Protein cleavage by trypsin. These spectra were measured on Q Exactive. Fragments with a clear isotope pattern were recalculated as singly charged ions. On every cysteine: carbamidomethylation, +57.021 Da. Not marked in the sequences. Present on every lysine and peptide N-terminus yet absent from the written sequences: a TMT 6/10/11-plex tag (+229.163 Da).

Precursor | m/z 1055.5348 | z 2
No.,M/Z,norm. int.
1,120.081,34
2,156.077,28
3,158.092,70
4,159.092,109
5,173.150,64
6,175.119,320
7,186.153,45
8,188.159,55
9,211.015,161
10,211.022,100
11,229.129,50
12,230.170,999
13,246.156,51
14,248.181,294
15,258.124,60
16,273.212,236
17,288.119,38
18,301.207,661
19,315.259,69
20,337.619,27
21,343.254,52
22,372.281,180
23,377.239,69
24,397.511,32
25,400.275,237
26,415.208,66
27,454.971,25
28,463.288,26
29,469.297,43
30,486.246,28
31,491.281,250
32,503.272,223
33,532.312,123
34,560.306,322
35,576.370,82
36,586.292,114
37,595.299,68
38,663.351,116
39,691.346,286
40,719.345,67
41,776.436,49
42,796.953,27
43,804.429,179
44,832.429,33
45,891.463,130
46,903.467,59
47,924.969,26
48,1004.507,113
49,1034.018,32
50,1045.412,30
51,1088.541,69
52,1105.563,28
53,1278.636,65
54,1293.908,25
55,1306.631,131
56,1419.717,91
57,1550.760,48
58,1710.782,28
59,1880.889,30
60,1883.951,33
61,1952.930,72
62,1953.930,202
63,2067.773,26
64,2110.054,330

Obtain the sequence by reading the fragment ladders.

Precursor m/z 1055.5348 at 2+ works out to 2109.055 Da neutral mass.

Beginning at water plus a proton (19.018), read the y ions from the C-terminus:
y1 175.119: +156.101 = R
y 719.345: +544.226 = unidentified residues
y 832.429: +113.084 = L/I
y 903.467: +71.038 = A
y 1004.507: +101.040 = T
y 1105.563: +101.056 = T
y 1306.631: +201.068 = a gap that could be N + S
y 1419.717: +113.086 = L/I
y 1550.760: +131.043 = M
y 1710.782: +160.022 = C(+57.02)
Step from the last y ion to MH+: 399.28 = a gap that could be A + V, or G + L/I, after taking off the terminal +229.16

b ions: N-terminus first, starting mass one proton (1.007):
b1 301.207: +300.200 = A with the terminal +229.16
b2 400.275: +99.068 = V
b3 560.306: +160.031 = C(+57.02)
b4 691.346: +131.040 = M
b5 804.429: +113.083 = L/I
b6 891.463: +87.034 = S
b 1278.636: +387.173 = unidentified residues

The complement of y 1105.563 lies 114.04 from b 891.463: N

So far the sequence reads AVCMLSNTTAL[544.226 Da]R, with masses in place of the unread parts. Any L could be I.

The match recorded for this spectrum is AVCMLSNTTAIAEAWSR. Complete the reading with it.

AEAWS weighs 544.228, for the gap of 544.226.
Whole peptide: calculated 2109.055 Da, measured 2109.055.

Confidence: confident, 99%
Explained peaks: y1-NH3 (158.09) | immonium W (159.09) | y1 (175.12) | cleaved tag (230.17) | int AW (258.12) | a1 (273.21) | b1 (301.21) | a2 (372.28) | b2 (400.28) | a3 (532.31) | b3 (560.31) | a4 (663.35) | b4 (691.35) | y6 (719.35) | a5 (776.44) | b5 (804.43) | y7 (832.43) | b6 (891.46) | y8 (903.47) | y9 (1004.51) | b8-H2O (1088.54) | y10 (1105.56) | b10 (1278.64) | y12 (1306.63) | y13 (1419.72) | y14 (1550.76) | y15 (1710.78) | parent (2110.05)